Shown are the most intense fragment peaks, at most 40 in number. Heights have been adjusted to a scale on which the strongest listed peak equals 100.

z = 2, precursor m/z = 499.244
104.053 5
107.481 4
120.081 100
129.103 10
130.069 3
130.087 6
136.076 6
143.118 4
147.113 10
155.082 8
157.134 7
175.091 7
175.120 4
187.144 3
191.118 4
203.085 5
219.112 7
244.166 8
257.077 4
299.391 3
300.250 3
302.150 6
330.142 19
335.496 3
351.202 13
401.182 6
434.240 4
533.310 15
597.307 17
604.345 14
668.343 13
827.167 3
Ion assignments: imm(F) = 120.081, b(3) = 330.142, y(5) = 597.307, y(5)-CH4SO = 533.310, y(6)-CH4SO = 604.345, y(6) = 668.343, y(3) = 351.202, y(1) = 147.113, y(1)-H2O = 129.103, a(2) = 155.082, internal AF = 219.112, b(4) = 401.182, y(1)-NH3 = 130.087, a(3) = 302.150, imm(M) = 104.053, internal AF-CO = 191.118, y(4)-CH4SO = 434.240
Leading candidate: [Gln->pyro-Glu]-QAFAVM[Oxidation]GFK 0.99
Monoisotopic mass: 996.4739 Da
Matched intensity: 79%
Bonds covered: 4 of 8
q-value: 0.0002
Residues whose order the peaks leave open: Q1-F3, V5-M6, G7-F8

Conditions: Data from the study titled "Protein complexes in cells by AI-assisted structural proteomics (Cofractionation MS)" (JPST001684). Organism(s): Bacillus subtilis subsp. subtilis str. 168. Recorded for this sample: strain: 168. Proteins were proteolysed with trypsin. Acquisition was done on Q Exactive.